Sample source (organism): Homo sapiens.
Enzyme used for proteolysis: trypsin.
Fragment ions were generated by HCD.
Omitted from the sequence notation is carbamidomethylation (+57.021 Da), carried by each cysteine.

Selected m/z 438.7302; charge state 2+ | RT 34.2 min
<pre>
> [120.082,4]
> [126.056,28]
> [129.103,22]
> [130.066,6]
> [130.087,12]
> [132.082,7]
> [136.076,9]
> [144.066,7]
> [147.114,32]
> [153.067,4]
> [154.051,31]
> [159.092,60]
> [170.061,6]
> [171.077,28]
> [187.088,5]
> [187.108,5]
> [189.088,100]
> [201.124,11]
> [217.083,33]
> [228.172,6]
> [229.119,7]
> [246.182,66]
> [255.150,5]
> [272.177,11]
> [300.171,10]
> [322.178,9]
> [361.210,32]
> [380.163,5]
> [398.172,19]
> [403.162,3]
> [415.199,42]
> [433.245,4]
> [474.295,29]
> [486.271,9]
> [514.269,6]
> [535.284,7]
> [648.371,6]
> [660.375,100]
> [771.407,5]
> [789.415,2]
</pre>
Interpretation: SQ(+0.98)WLDVK
Conf.: 99%
Could also be: none
Modified residues: deamidation on Q2
Calculated mass: 875.4389 Da
Precursor mass error: +7.9 ppm
Bonds covered: 6 of 6
Species: Homo sapiens
Stretches of unproven order: none
Peak annotations:
129.10,y1-H2O
130.09,y1-NH3
147.11,y1
159.09,immonium W
189.09,a2
201.12,int. LD-CO
217.08,b2
228.17,y2-H2O
229.12,int. LD
246.18,y2
272.18,int. WL-CO
300.17,int. WL
322.18,y5-NH3 2+
361.21,y3
403.16,b3
415.20,int. WLD
474.30,y4
514.27,int. WLDV
660.38,y5
771.41,y6-H2O
789.42,y6